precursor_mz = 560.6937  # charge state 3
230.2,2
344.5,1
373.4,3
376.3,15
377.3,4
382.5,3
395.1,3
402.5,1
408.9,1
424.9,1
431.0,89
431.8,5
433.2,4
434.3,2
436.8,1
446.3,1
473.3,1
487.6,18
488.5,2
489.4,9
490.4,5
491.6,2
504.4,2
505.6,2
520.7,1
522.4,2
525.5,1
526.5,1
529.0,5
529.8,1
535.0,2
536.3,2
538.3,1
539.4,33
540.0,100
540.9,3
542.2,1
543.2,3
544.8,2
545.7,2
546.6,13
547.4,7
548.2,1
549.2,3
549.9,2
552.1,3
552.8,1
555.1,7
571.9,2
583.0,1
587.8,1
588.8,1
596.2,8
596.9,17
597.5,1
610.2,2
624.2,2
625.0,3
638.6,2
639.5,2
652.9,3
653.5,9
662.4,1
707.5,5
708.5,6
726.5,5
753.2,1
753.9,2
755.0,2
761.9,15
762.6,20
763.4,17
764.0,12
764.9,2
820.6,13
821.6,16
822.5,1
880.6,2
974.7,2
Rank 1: [+229.1629]-K[+229.1629]TGDLFAIK[+229.1629], probability 99%
Monoisotopic mass: 1679.0590 Da; Mass error: +0.1 ppm; Matched intensity: 30%; Backbone bonds with an ion: 5 of 8; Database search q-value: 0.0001; From protein: Serine/threonine-protein kinase TBK1 (TBK1, Q9UHD2); Protein positions: 30-38; Protein's organism: Homo sapiens; Precursor neutral mass: 1679.059 Da
Fragment matches: 376.3 [y1 +K[+229.1629]]; 489.4 [y2 +I]; 707.5 [y4 +FA]; 820.6 [y5 +L]; 373.4 [b3++ +[+229.1629]-K[+229.1629]TG]; 431.0 [b4++ +D]; 487.6 [b5++ +L]; 596.2 [b7++ +FA]; 652.9 [b8++ +I]; 377.3 [y1 13C]

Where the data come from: Organism: Homo sapiens. Experimental condition: run type: fraction series; strain: Jurkat; material: cells; health: T-cell acute lymphoblastic leukemia cell line; time: 4 hours; tmt channels: vehicle (DMSO) x3, ALV1 1 µM, ALV2 1 µM; fraction: 17. The sample was digested using trypsin. MS2 spectra: CID, acquired on Orbitrap Fusion Lumos. Fragments were measured at unit resolution, so match them within 0.5 m/z.